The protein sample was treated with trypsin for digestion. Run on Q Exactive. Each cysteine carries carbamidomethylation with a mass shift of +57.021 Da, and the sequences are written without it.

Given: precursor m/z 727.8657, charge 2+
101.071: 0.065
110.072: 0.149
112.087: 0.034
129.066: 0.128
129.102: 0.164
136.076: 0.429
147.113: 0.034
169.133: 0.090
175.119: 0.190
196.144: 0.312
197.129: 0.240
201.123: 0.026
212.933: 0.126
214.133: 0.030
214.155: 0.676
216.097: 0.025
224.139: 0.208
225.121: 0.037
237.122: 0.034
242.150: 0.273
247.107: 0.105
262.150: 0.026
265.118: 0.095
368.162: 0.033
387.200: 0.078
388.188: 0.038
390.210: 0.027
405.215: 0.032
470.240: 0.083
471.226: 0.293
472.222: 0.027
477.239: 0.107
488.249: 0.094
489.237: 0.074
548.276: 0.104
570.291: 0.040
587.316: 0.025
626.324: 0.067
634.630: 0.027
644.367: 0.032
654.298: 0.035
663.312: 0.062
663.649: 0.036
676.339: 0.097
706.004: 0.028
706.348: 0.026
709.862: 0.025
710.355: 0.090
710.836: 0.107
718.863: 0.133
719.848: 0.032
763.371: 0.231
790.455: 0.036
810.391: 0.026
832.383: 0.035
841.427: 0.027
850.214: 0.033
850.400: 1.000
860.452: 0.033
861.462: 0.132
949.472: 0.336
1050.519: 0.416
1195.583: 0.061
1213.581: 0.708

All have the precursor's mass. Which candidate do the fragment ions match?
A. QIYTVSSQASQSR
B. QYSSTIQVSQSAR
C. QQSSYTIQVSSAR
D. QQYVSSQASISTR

A

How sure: 99%
Peak identities: 101.071: a1, 112.087: immonium R-NH3, 136.076: immonium Y, 175.119: y1, 201.123: TV internal, 214.155: a2, 216.097: SQ internal, 224.139: b2-H2O, 225.121: b2-NH3, 237.122: YT-CO internal, 242.150: b2, 247.107: YT-H2O internal, 262.150: y2, 265.118: YT internal, 387.200: b3-H2O, 388.188: b3-NH3, 390.210: y3, 405.215: b3, 477.239: y4, 488.249: b4-H2O, 489.237: b4-NH3, 548.276: y5, 587.316: b5-H2O, 676.339: y6, 718.863: prec-H2O++, 763.371: y7, 850.400: y8, 949.472: y9, 1050.519: y10, 1213.581: y11